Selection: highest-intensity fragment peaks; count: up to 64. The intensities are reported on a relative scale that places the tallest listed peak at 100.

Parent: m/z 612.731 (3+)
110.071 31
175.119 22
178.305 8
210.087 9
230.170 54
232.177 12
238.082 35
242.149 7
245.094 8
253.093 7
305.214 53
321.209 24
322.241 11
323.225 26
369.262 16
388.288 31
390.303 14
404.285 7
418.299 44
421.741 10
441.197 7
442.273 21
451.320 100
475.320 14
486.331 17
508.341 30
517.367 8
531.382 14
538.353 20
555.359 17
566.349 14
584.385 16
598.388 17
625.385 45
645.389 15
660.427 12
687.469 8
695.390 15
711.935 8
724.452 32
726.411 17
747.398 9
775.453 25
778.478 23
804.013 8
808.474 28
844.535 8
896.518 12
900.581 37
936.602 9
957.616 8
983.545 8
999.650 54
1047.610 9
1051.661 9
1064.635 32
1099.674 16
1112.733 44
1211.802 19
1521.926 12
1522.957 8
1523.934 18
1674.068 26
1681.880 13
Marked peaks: whole tag 305.214, b1++ 369.262, y1+ 451.320, y2+ 538.353, y3+ 625.385, y4+ 724.452, b2+ 900.581, y6+ 936.602, b3+ 999.650, y7+ 1099.674, b4+ 1112.733, b5+ 1211.802
Proposed peptide: (tmtpro)-K(tmtpro)YVIVSSK(tmtpro) 0.99
Calculated monoisotopic mass: 1835.1702 Da | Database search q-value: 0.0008 | From protein: Rho-associated protein kinase 2 (Rock2, P70336) | Species: Mus musculus

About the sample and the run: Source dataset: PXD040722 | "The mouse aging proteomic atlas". Species: Mus musculus. The sample: strain: C57BL/6J; genotype: wild type; mixed in run: ages 6, 15, 24 and 30 months. Protease: trypsin. Instrument | Orbitrap Fusion Lumos.